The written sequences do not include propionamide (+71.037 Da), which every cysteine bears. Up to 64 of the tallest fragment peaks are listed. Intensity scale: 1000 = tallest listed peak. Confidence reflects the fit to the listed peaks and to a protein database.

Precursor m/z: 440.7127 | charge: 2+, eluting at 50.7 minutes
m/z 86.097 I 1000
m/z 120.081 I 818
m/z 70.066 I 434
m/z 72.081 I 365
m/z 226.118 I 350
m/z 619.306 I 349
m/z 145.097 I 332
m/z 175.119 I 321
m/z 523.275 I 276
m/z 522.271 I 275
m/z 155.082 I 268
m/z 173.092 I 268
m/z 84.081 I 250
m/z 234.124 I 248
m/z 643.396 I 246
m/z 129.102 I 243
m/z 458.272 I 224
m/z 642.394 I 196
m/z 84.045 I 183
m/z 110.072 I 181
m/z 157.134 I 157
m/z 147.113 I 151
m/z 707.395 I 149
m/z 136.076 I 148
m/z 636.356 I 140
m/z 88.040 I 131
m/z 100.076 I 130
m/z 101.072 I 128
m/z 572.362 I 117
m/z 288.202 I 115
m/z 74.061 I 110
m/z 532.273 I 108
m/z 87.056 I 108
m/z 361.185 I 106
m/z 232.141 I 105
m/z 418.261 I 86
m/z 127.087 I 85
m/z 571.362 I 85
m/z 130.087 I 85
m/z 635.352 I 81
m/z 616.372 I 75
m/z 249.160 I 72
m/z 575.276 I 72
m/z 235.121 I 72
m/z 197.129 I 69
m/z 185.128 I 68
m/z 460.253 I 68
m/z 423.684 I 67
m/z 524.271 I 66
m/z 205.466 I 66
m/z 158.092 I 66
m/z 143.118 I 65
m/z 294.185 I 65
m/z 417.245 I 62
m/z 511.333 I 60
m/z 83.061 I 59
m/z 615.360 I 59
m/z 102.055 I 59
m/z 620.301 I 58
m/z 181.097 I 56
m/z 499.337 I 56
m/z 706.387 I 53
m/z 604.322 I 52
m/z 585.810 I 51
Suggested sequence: NFSDEIR
Confidence in the match: confident, 99%
Molecular formula: C37H57N11O14; Calculated mass: 879.4086 Da; Mass error: +2.5 ppm; Explained intensity: 33%; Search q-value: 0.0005; Precursor neutral mass: 879.411 Da
Assigned peaks:
mz,ion
84.045,imm. E-H2O
86.097,imm. L/I
87.056,a1
88.040,imm. D
102.055,imm. E
120.081,imm. F
158.092,y1-NH3
175.119,y1
234.124,a2
288.202,y2
417.245,y3
532.273,y4
619.306,y5

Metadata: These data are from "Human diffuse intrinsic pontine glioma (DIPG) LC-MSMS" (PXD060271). Sampled organism(s): Homo sapiens. Cleavage enzyme: trypsin. The mass spectrometer used was Q Exactive HF, with HCD as the fragmentation method.